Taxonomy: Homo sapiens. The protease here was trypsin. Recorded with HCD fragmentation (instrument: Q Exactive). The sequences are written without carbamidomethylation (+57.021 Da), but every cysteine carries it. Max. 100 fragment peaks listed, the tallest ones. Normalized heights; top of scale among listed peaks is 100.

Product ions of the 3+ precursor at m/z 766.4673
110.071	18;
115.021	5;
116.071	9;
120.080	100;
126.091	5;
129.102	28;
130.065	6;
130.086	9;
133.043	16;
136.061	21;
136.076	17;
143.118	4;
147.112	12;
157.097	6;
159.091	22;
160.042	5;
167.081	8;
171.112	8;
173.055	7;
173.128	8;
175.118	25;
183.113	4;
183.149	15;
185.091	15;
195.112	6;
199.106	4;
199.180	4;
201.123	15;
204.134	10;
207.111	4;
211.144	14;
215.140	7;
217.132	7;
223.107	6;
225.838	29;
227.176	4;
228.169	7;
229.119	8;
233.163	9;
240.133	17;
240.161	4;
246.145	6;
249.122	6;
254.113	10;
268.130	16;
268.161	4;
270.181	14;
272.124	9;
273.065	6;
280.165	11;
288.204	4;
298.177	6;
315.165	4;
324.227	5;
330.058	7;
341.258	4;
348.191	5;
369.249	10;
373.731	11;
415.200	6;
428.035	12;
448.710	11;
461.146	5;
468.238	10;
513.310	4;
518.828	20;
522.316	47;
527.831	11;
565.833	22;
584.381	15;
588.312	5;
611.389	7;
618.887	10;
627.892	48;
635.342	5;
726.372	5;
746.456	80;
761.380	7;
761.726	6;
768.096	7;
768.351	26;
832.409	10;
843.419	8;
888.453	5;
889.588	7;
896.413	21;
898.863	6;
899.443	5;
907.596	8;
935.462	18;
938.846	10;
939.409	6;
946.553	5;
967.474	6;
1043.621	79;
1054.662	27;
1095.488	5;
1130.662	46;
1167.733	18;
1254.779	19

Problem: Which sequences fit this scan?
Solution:
1. LGVVKPLLSFISPSIPITFLR | 99%

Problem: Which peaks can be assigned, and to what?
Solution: {"175.118": "y1", "288.204": "y2", "746.456": "y6", "373.731": "y6^2", "1043.621": "y9", "522.316": "y9^2", "1130.662": "y10", "565.833": "y10^2", "171.112": "b2", "270.181": "b3", "369.249": "b4", "907.596": "b9", "1054.662": "b10", "527.831": "b10^2", "1167.733": "b11", "584.381": "b11^2", "1254.779": "b12", "627.892": "b12^2", "513.310": "y9-18^2", "889.588": "b9-18", "518.828": "b10-18^2", "618.887": "b12-18^2", "143.118": "a2", "129.102": "int(GV-28)", "157.097": "int(GV)", "167.081": "int(SP-18)", "173.128": "int(LS-28)", "183.113": "int(LS-18)", "183.149": "int(PL-28)", "185.091": "int(SP)", "199.180": "int(LL-28)", "201.123": "int(LS)", "211.144": "int(PL)", "215.140": "int(IT)", "227.176": "int(LL)", "228.169": "int(VK)", "249.122": "int(TF)", "254.113": "int(SPS-18)", "272.124": "int(SPS)", "280.165": "int(ISP-18)", "298.177": "int(ISP)", "324.227": "int(PLL)", "348.191": "int(LSF)", "120.080": "immonium F"}

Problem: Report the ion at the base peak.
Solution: m/z 120.080 is identified as immonium F, representing the immonium ion of phenylalanine.

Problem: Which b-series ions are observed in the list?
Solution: b2, b3, b4, b9, b10, b11 and b12.

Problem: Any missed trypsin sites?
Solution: There are none.

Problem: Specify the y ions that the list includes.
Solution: y1, y2, y6, y9 and y10.